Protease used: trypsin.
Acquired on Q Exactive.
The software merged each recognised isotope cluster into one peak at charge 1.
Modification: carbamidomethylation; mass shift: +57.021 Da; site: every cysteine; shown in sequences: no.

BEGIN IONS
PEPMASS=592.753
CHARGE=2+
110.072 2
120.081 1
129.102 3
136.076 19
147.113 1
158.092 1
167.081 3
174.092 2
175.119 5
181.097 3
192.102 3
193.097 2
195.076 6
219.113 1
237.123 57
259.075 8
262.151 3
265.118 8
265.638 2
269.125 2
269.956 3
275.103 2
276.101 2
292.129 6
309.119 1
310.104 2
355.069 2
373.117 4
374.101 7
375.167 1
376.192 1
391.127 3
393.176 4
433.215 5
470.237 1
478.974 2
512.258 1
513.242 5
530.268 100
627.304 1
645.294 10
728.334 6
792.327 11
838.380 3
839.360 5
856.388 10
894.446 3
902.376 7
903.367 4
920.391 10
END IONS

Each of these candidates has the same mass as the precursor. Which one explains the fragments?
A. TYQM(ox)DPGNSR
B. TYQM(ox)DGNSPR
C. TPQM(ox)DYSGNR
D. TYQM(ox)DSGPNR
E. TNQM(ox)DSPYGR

A: TYQM(ox)DPGNSR. b and y ions that find a matching peak: 11 for A, 8 for B, 2 for C, 8 for D and 1 for E.

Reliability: 99%
Ion assignments:
- y1, 175.119
- y2, 262.151
- y3, 376.192
- y4, 433.215
- y5, 530.268
- y5²⁺, 265.638
- y6, 645.294
- y7, 792.327
- y8, 920.391
- b2, 265.118
- b3, 393.176
- y1-NH3, 158.092
- y5-H2O, 512.258
- y5-NH3, 513.242
- y7-CH4SO, 728.334
- y8-CH4SO, 856.388
- y8-H2O, 902.376
- y8-NH3, 903.367
- b3-H2O, 375.167
- a2, 237.123
- int. PGN, 269.125
- int. QM(ox), 276.101
- int. YQ, 292.129
- int. QM(ox)D, 391.127
- imm Y, 136.076